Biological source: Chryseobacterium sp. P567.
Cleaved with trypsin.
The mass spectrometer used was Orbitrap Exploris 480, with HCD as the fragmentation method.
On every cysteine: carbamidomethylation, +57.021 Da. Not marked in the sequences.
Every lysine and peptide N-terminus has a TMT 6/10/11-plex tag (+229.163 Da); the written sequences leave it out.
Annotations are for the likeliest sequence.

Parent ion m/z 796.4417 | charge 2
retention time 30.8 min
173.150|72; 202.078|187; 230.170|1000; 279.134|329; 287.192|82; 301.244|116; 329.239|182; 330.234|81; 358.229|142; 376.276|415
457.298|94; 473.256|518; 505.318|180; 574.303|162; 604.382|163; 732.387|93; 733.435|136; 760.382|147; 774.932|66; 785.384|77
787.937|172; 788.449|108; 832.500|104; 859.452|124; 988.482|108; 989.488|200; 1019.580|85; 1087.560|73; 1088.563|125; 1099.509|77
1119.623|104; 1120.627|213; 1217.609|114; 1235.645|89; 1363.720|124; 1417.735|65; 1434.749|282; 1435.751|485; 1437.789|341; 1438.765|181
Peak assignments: cleaved tag (230.170); b1 (287.192); a2 (330.234); b2 (358.229); y1 (376.276); b3 (473.256); y2 (505.318); b4 (574.303); y3 (604.382); a5 (732.387); y4 (733.435); b5 (760.382); y5 (832.500); b6 (859.452); b8 (1087.560); y7 (1119.623)
Proposed peptide: GADTWVEVEK
Chance of being right: 0.99
Runners-up: nothing close
Molecular formula: C66[13C]8H116N14[15N]2O22
Monoisotopic mass: 1590.8659 Da
Precursor error: +1.8 ppm
Backbone bonds with an ion: 9 of 9
Precursor neutral mass: 1590.869 Da